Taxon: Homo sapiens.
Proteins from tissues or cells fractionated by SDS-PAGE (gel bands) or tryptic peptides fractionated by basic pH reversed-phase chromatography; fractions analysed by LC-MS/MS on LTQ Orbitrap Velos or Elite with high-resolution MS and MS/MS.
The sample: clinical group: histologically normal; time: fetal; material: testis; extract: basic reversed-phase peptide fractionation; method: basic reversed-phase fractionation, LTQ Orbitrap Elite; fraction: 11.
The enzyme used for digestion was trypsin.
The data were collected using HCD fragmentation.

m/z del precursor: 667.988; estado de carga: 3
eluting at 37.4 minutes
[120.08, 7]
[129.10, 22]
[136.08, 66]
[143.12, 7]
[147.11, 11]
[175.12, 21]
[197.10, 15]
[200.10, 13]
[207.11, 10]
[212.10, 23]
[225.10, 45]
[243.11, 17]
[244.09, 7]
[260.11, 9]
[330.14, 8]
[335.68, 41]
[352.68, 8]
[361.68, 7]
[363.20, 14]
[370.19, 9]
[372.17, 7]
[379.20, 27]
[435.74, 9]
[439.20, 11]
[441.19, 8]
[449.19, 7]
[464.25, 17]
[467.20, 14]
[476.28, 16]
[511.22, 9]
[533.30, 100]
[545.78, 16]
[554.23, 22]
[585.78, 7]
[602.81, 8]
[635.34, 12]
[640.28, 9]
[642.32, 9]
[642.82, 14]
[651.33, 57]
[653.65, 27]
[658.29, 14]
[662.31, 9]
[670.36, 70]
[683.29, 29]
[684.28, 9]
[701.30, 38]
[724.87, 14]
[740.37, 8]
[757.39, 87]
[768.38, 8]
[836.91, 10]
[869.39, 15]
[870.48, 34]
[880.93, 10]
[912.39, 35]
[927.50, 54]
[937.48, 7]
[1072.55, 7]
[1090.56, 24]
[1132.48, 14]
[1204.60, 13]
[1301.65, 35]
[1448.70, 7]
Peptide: (+43.01)-AQSHSFPNYGLSHGLTSR (prob. 0.99)
Chemical formula: C86H128N28O28; Explained intensity: 83%; Backbone bonds with an ion: 15 of 17; Measured neutral mass: 2000.942 Da; Order not fixed by the main ion series: A1-Q2, T16-S17
Fragment ions: 175.12 -> y1 | 363.20 -> y3 | 476.28 -> y4 | 533.30 -> y5 | 670.36 -> y6 | 335.68 -> y6^2 | 757.39 -> y7 | 379.20 -> y7^2 | 870.48 -> y8 | 435.74 -> y8^2 | 927.50 -> y9 | 464.25 -> y9^2 | 1090.56 -> y10 | 545.78 -> y10^2 | 1204.60 -> y11 | 602.81 -> y11^2 | 1301.65 -> y12 | 651.33 -> y12^2 | 724.87 -> y13^2 | 768.38 -> y14^2 | 836.91 -> y15^2 | 243.11 -> b2 | 330.14 -> b3 | 467.20 -> b4 | 554.23 -> b5 | 701.30 -> b6 | 912.39 -> b8 | 1132.48 -> b10 | 740.37 -> y7-17 | 370.19 -> y7-18^2 | 1072.55 -> y10-18 | 642.32 -> y12-18^2 | 642.82 -> y12-17^2 | 225.10 -> b2-18 | 449.19 -> b4-18 | 683.29 -> b6-18 | 658.29 -> b12-17^2 | 439.20 -> a4 | 662.31 -> prec-17^3 | 212.10 -> internal-PN | 372.17 -> internal-HSF | 120.08 -> imm F | 136.08 -> imm Y